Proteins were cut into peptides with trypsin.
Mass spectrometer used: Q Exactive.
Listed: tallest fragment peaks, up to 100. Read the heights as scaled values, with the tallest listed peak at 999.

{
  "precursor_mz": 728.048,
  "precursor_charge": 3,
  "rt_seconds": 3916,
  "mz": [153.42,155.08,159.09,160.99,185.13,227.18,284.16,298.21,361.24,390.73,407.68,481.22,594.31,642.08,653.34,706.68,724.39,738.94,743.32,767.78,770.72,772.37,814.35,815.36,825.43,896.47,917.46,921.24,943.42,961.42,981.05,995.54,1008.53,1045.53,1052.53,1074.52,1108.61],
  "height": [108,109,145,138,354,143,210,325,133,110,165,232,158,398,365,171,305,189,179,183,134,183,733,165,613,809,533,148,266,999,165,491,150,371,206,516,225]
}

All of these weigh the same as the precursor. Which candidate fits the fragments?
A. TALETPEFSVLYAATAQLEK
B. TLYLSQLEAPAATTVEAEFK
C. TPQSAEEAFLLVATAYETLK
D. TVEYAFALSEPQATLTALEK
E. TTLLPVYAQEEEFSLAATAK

Answer: C, TPQSAEEAFLLVATAYETLK.

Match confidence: very high
Peak assignments: 227.18 [int(LL)], 361.24 [y3], 653.34 [y5], 724.39 [y6], 743.32 [b7], 814.35 [b8], 825.43 [y7], 896.47 [y8], 943.42 [b9-18], 961.42 [b9], 995.54 [y9], 1074.52 [b10], 1108.61 [y10]